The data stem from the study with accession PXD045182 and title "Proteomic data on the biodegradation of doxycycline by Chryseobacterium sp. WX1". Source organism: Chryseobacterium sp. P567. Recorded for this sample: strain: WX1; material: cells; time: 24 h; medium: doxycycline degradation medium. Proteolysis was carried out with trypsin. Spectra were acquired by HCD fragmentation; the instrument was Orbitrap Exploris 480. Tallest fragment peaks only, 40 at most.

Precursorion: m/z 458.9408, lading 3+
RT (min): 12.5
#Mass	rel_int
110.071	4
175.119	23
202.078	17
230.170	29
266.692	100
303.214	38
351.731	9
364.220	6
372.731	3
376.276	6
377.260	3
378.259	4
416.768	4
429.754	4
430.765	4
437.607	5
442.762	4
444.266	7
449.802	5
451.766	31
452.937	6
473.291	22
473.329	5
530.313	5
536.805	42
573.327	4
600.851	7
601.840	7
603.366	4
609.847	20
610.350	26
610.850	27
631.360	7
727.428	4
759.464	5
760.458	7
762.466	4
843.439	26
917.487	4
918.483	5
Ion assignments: y1 (175.12); cleaved tag (230.17); y2^2 (266.69); y4-NH3^2 (364.22); y4^2 (372.73); y6-H2O^2 (442.76); y6^2 (451.77); prec-H2O^3 (452.94); b2 (473.29); b3 (530.31); b7^2 (600.85); a4 (603.37); b4 (631.36); y4-NH3 (727.43); b6 (843.44)
Interpretation: K(tmt)DGTPDK(tmt)R
Chance of being right: 45%
Runners-up: (tmt)-KDGTPDK(tmt)R - 15%
Too few site-determining ions to place the modification firmly.
Measured neutral mass: 1373.801 Da